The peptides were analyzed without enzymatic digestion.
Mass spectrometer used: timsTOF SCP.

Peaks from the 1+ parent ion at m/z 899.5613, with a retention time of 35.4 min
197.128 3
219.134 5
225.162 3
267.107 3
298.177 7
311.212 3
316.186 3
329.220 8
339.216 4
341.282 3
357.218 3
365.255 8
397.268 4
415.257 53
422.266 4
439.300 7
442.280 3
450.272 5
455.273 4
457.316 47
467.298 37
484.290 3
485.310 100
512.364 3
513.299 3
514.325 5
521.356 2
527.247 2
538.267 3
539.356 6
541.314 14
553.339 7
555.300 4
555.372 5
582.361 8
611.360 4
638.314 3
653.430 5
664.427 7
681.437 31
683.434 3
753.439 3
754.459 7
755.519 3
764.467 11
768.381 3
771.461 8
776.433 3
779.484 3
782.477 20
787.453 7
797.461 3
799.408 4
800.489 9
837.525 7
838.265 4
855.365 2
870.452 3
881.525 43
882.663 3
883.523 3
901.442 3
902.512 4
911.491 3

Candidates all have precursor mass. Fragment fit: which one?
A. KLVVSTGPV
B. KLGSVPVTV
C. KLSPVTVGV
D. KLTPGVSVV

B - KLGSVPVTV. How many b and y ions does each candidate match? 2 for A, 8 for B, 3 for C and 3 for D.

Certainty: confident, 99%
Annotation: 197.128 is internal-VP; 219.134 is y2; 298.177 is internal-PVT; 357.218 is internal-LGSV; 415.257 is y4; 457.316 is a5; 467.298 is b5-H2O; 485.310 is b5; 514.325 is y5; 582.361 is b6; 653.430 is a7; 681.437 is b7; 764.467 is b8-H2O; 771.461 is y8; 782.477 is b8